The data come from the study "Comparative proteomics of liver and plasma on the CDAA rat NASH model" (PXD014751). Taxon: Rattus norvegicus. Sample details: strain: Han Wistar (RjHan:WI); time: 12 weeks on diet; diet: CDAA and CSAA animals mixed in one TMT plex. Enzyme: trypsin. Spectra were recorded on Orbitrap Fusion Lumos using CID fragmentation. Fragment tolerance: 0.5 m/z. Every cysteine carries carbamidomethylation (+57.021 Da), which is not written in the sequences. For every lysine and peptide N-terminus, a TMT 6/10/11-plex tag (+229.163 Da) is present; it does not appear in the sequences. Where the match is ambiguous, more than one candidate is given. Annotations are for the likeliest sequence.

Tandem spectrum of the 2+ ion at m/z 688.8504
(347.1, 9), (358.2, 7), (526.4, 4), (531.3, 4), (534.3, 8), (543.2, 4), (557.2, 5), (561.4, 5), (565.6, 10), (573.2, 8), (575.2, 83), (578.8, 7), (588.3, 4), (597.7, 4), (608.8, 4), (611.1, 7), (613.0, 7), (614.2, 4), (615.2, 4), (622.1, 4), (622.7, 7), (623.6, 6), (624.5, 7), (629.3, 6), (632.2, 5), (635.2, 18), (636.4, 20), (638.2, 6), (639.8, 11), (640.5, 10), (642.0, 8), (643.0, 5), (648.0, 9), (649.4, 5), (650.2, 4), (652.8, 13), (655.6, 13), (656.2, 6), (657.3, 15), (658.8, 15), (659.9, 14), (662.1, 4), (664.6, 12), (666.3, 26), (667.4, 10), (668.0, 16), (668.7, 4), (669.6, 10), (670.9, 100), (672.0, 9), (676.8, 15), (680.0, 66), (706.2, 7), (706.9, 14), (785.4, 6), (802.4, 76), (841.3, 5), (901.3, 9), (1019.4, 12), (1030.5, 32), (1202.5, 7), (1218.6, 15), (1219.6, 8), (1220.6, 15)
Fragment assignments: 347.1 y_3, 575.2 y_5, 1019.4 y_9, 358.2 b_1, 573.2 b_3, 802.4 b_5, 901.3 b_6, 1030.5 b_7, 1202.5 b_9, 557.2 y_5-H2O, 785.4 b_5-NH3, 680.0 precursor-H2O++
Proposed sequence: QNTNDVETAR (0.99)
Formula: C52[13C]4H94N17[15N]O22; Calculated mass: 1375.6895 Da; Cleavages seen: 6 of 9; Species: Rattus norvegicus; Neutral mass: 1375.686 Da